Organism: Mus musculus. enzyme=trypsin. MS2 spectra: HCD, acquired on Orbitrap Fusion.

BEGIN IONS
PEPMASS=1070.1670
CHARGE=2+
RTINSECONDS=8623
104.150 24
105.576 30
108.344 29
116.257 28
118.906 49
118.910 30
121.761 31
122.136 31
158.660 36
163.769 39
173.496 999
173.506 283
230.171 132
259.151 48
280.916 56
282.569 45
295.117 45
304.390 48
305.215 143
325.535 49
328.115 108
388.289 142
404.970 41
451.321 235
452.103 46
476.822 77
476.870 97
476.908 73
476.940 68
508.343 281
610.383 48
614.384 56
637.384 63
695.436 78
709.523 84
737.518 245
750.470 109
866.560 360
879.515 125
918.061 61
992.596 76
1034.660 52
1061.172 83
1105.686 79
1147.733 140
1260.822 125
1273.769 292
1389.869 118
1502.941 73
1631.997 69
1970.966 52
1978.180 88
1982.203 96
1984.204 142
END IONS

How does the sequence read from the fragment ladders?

The neutral mass calculated from the precursor m/z 1070.1670 and charge 2+ is 2138.319 Da.

The y ladder begins at 19.018 (water plus a proton) and is read from the C-terminus:
y1 451.321: +432.303 = K(+304.21)
y2 508.343: +57.022 = G
y3 637.384: +129.041 = E
y4 750.470: +113.086 = L/I
y5 879.515: +129.045 = E
y6 992.596: +113.081 = L/I
y7 1105.686: +113.090 = L/I
y9 1273.769: +168.083 = a gap that fits A + P (order open)
The gap from the last y ion to the whole peptide (MH+) is 865.56, which corresponds to a gap that fits E + K(+304.21), after taking off the terminal +304.21 (order open)

b series, read from the N-terminus, beginning at a proton (1.007):
b1 737.518: +736.511 = K(+304.21) with the terminal +304.21
b2 866.560: +129.042 = E
b4 1034.660: +168.100 = a gap that fits A + P (order open)
b5 1147.733: +113.073 = L/I
b6 1260.822: +113.089 = L/I
b7 1389.869: +129.047 = E
b8 1502.941: +113.072 = L/I
b9 1631.997: +129.056 = E
What remains between the final b ion and the whole peptide (MH+, less water)? 489.32 = a gap that fits G + K(+304.21) (order open)

Together the steps give (+304.21)-K(+304.21)E[168.100]LLELEGK(+304.21), with each open stretch written as its mass. L = Leu or Ile.

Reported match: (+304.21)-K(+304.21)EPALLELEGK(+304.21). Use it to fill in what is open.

- PA: calculated 168.090, observed 168.100
Its calculated mass is 2138.313 Da, and the precursor gives 2138.319.

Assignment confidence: high, 99%
Fragment annotation: 451.321 y1; 508.343 y2; 637.384 y3; 750.470 y4; 879.515 y5; 992.596 y6; 1105.686 y7; 1273.769 y9; 737.518 b1; 866.560 b2; 1034.660 b4; 1147.733 b5; 1260.822 b6; 1389.869 b7; 695.436 b7++; 1502.941 b8; 1631.997 b9; 709.523 a1; 1061.172 parent-H2O++; 305.215 cleaved tag